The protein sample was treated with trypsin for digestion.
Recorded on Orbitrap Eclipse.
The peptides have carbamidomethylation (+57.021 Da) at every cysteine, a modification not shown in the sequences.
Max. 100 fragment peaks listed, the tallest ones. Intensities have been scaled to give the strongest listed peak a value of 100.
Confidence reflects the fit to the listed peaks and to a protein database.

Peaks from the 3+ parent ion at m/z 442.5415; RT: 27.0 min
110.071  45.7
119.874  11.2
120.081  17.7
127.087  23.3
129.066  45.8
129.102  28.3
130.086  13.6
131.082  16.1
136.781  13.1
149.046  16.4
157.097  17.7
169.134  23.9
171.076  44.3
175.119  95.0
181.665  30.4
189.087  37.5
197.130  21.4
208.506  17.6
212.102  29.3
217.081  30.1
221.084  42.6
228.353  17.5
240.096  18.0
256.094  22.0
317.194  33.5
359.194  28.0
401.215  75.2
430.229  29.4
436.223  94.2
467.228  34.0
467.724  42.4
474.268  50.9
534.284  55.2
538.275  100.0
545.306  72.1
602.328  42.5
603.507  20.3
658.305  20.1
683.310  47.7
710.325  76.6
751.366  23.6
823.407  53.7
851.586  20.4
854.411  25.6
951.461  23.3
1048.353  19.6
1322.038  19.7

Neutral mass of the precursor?
1324.603 Da; that is (m/z − 1.00728) times 3.

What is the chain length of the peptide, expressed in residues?
The peptide is 12 residues long.

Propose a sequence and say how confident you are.
TDSAQLGDHPER, confident, 99%

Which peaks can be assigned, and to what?
m/z 175.119: y1
m/z 401.215: y3
m/z 538.275: y4
m/z 710.325: y6
m/z 823.407: y7
m/z 951.461: y8
m/z 217.081: b2
m/z 467.228: y8-18^2
m/z 467.724: y8-17^2
m/z 189.087: a2
m/z 110.071: imm. H

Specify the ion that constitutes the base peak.
m/z 538.275 is due to y4, that is, the last 4 residues (HPER), charge 1+.

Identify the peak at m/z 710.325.
The signal at m/z 710.325 corresponds to y6, namely the last 6 residues (GDHPER), charge 1+.

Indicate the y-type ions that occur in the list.
y1, y3, y4, y6, y7 and y8.

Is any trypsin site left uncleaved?
No missed sites.